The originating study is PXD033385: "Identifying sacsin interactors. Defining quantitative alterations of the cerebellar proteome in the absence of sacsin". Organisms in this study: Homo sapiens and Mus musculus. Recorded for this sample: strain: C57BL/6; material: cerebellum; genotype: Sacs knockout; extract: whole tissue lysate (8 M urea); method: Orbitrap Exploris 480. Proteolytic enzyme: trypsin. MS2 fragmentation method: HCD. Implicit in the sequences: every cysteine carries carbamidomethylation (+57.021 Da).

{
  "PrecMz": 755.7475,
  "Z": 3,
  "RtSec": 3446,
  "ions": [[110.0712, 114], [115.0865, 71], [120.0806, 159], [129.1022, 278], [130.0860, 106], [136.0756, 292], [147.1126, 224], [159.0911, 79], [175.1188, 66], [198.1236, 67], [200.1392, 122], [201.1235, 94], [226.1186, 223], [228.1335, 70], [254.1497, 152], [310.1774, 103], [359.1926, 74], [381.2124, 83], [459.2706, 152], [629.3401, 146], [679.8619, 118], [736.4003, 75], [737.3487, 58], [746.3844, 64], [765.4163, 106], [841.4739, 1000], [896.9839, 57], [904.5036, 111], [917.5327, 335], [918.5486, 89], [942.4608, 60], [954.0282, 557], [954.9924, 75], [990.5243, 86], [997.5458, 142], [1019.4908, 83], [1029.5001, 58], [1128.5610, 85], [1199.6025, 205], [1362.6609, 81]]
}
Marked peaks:
| m/z | ion |
|---|---|
| 841.4739 | y15^2+ |
| 954.0282 | y17^2+ |
| 917.5327 | y8 |
| 226.1186 | int(PQ) |
| 120.0806 | F immonium |
| 459.2706 | y8^2+ |
| 254.1497 | b3-H2O |
| 629.3401 | y11^2+ |
| 997.5458 | y18^2+ |
| 679.8619 | y12^2+ |
| 201.1235 | int(LS) |
| 736.4003 | y13^2+ |
| 359.1926 | b4 |
| 198.1236 | int(PQ-CO) |
| 175.1188 | y1 |
| 896.9839 | y16-NH3^2+ |
Top hit: GTLSPQPLLTPQDPAALSFRR - high
PTMs: none; Molecular formula: C101H165N29O30; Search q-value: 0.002; Protein: Purkinje cell protein 2 (Pcp2, P12660); Observed mass: 2264.221 Da; Specificity: one end was not made by the enzyme; Residues whose order the peaks leave open: G1-L3, P5-Q6, P7-L8, P11-D13, P14-R20